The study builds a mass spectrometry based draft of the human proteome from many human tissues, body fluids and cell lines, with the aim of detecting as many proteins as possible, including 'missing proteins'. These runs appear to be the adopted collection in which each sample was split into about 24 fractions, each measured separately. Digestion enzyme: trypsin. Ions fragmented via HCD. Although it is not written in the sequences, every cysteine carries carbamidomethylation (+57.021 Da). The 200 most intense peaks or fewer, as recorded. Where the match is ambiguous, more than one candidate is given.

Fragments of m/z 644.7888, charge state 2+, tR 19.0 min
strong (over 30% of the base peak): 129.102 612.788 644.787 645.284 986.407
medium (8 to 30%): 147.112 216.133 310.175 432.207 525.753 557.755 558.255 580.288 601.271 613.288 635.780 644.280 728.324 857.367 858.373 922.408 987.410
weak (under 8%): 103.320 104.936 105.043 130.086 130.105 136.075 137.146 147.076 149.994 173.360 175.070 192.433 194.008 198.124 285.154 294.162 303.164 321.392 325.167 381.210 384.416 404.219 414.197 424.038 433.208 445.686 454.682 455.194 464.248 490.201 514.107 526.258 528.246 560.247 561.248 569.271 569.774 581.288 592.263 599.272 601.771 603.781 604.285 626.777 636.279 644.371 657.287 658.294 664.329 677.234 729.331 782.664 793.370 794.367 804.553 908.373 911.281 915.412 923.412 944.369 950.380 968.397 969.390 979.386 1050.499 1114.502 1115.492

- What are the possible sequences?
  SSKEEAEM(+15.99)AYK 0.99

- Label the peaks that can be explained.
  147.11: y1 | 310.18: y2 | 381.21: y3 | 528.25: y4 | 657.29: y5 | 728.32: y6 | 857.37: y7 | 986.41: y8 | 1114.50: y9 | 557.76: y9^2+ | 601.27: y10^2+ | 175.07: b2 | 303.16: b3 | 432.21: b4 | 561.25: b5 | 454.68: b8^2+ | 490.20: b9^2+ | 129.10: y1-18 | 130.09: y1-17 | 464.25: y4-64 | 664.33: y6-64 | 793.37: y7-64 | 922.41: y8-64 | 968.40: y8-18 | 1050.50: y9-64 | 525.75: y9-64^2+ | 569.27: y10-64^2+ | 592.26: y10-18^2+ | 285.15: b3-18 | 414.20: b4-18 | 147.08: a2 | 612.79: p-64^2+ | 635.78: p-18^2+ | 644.79: p^2+ | 198.12: internal SK-18 | 216.13: internal SK | 136.08: imm Y | 130.11: y1-18 M+1 | 433.21: b4 M+1 | 526.26: y9-64^2+ M+1 | 558.26: y9^2+ M+1 | 569.77: y10-64^2+ M+1 | 601.77: y10^2+ M+1 | 613.29: p-64^2+ M+1 | 636.28: p-18^2+ M+1 | 645.28: p^2+ M+1 | 658.29: y5 M+1 | 729.33: y6 M+1 | 794.37: y7-64 M+1 | 858.37: y7 M+1 | 923.41: y8-64 M+1 | 987.41: y8 M+1

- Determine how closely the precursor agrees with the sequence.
  The m/z calculates to 644.7899, so the error is -1.7 ppm.

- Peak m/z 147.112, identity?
  m/z 147.112 is labelled y1, which refers to the last residue (K), charge 1+.

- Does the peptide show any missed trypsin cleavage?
  1 left uncut: after K3.